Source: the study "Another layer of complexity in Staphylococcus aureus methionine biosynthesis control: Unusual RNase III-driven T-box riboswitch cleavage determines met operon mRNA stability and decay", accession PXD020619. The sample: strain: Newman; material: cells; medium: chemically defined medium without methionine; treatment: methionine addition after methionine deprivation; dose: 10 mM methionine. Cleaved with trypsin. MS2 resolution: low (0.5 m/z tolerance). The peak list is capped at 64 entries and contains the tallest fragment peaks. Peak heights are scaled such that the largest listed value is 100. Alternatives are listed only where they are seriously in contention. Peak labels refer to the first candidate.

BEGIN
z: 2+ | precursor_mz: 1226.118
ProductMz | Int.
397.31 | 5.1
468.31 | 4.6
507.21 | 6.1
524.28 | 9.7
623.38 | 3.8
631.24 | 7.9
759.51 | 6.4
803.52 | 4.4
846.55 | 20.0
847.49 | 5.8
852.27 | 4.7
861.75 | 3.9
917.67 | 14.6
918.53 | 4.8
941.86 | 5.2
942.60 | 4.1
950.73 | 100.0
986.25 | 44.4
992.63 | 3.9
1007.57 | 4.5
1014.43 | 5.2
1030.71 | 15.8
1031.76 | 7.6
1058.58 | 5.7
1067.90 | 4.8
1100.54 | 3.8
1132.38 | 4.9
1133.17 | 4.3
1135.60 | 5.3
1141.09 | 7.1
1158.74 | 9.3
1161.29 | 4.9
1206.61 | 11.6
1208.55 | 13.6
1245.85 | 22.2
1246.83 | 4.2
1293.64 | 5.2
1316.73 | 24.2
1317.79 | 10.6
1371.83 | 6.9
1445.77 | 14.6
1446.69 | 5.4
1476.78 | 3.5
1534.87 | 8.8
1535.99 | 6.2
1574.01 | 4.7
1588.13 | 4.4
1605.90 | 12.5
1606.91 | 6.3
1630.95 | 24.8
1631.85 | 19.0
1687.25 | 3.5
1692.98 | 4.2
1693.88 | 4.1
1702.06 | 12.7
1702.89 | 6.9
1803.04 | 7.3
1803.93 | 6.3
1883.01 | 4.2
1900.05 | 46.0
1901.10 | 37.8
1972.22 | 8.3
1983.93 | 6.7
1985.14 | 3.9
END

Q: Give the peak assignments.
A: 950.73 -> y18^2; 1900.05 -> y18; 986.25 -> y19^2; 1901.10 -> y18 13C; 1630.95 -> y15; 1316.73 -> y12; 1245.85 -> y11; 846.55 -> y7; 1631.85 -> y15 13C; 1030.71 -> y9; 917.67 -> y8; 1445.77 -> y13; 1702.06 -> y16; 1605.90 -> b16; 1206.61 -> b12; 1317.79 -> y12 13C; 524.28 -> a5; 1158.74 -> y10; 1534.87 -> b15; 1031.76 -> y9 13C; 1141.09 -> y21^2; 1702.89 -> y16 13C; 1983.93 -> b19; 759.51 -> y6; 1606.91 -> b16 13C; 1535.99 -> b15 13C; 847.49 -> y7 13C; 1446.69 -> y13 13C; 1135.60 -> b11; 1293.64 -> b13; 397.31 -> y3; 918.53 -> y8 13C; 1574.01 -> y14; 468.31 -> y4; 803.52 -> b8-18; 1246.83 -> y11 13C; 1883.01 -> y18-17; 1692.98 -> b17; 1693.88 -> b17 13C; 623.38 -> y11^2

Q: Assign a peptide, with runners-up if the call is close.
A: LGFYAPTAGQEASQLASQYALEK[Label:13C(6)15N(2)], probability 0.99

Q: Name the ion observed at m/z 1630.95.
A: The peak at m/z 1630.95 is the ion y15, which here means the last 15 residues (GQEASQLASQYALEK), charge 1+.

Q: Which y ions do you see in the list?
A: y3, y4, y6, y7, y8, y9, y10, y11, y12, y13, y14, y15, y16, y18, y19 and y21.

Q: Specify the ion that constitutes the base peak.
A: The peak at m/z 950.73 belongs to y18^2, i.e. the last 18 residues (PTAGQEASQLASQYALEK), charge 2+.